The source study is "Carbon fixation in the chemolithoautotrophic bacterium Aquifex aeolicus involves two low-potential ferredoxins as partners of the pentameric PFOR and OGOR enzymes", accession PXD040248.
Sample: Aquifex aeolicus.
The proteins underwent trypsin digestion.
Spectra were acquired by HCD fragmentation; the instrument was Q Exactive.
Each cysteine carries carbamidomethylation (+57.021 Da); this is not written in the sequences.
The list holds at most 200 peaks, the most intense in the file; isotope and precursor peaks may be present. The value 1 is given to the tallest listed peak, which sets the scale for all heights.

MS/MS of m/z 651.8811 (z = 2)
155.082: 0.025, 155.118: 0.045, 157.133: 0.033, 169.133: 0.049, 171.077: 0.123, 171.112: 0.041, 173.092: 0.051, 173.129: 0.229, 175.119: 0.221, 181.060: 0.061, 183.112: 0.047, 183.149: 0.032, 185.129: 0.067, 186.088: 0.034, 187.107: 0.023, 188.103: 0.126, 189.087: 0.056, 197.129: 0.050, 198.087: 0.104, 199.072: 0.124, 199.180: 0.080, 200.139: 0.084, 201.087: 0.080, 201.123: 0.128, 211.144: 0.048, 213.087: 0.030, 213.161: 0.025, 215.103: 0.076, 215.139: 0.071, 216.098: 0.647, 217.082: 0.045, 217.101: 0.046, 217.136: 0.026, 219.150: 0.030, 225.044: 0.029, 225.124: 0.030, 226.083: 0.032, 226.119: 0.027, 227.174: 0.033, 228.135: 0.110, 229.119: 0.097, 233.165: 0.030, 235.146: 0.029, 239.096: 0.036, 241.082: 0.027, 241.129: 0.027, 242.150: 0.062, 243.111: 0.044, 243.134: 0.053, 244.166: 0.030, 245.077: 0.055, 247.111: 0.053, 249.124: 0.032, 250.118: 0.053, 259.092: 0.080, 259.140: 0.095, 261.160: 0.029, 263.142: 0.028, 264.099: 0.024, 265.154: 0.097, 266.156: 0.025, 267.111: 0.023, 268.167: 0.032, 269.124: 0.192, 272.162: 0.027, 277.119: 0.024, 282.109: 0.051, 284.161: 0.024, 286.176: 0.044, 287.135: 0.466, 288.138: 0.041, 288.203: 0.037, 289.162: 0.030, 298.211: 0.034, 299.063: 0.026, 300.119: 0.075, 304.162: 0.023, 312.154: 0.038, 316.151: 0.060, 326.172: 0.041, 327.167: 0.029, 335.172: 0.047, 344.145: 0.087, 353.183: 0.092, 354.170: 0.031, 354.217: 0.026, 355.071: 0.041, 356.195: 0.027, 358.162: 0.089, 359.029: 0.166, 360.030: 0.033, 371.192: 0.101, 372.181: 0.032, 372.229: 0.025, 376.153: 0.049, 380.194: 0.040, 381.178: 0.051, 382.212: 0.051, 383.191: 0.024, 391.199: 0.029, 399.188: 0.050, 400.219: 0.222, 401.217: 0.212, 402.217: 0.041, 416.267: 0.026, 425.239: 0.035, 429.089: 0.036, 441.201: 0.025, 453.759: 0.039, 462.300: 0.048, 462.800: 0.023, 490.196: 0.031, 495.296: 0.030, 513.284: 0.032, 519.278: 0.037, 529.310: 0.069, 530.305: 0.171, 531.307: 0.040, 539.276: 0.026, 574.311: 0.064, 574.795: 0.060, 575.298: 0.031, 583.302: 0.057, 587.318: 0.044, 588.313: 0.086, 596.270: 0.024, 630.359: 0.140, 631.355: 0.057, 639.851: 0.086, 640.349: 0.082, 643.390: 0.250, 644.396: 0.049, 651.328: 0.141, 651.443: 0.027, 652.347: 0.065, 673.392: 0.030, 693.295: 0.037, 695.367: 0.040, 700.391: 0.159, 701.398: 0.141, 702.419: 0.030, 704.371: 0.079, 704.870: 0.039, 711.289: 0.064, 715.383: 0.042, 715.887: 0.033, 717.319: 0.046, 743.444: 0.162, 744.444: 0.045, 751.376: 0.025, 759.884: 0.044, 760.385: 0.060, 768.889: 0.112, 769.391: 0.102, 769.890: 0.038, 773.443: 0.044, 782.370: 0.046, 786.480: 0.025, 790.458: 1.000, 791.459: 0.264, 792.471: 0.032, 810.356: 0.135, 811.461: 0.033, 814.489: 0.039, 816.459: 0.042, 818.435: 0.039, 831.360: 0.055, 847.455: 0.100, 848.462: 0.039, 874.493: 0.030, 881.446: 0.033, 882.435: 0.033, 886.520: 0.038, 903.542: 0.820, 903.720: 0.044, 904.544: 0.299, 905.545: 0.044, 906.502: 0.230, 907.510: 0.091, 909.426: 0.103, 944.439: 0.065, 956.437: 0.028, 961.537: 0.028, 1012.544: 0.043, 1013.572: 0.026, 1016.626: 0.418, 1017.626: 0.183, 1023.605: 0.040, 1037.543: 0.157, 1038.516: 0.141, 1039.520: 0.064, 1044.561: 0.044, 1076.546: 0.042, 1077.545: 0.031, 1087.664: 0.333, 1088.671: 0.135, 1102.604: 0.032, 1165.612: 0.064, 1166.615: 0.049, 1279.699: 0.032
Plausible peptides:
#1 NTALIFINQIR (99%)
Mods: none | Formula: C59H99N17O16 | Calculated mass: 1301.7456 Da | Precursor error: +1.6 ppm | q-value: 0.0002 | Observed mass: 1301.748 Da | Residues the ladder does not order: N1-T2, N8-Q9
Explained peaks: internal TA-H2O 155.082, internal AL-CO 157.133, internal TA 173.092, y1 175.119, internal AL 185.129, a2 188.103, b2-H2O 198.087, b2-NH3 199.072, internal LI-CO 199.180, internal IN-CO 200.139, b2 216.098, b2+i 217.101, internal LI 227.174, internal IN 228.135, internal IF-CO 233.165, internal QI 242.150, internal NQ 243.111, a3 259.140, internal IF 261.160, internal TAL-H2O 268.167, b3-H2O 269.124, internal TAL 286.176, b3 287.135, b3+i 288.138, y2 288.203, internal ALI 298.211, internal INQ 356.195, b4-H2O 382.212, b4-NH3 383.191, b4 400.219, b5-H2O 495.296, y4-NH3 513.284, y4 530.305, y4+i 531.307, y5 643.390, y5+i 644.396, y6 790.458, y6+i 791.459, y7-NH3 886.520, y7 903.542, y7+i 904.544, y7+2i 905.545, y8 1016.626, y8+i 1017.626, y9 1087.664, y9+i 1088.671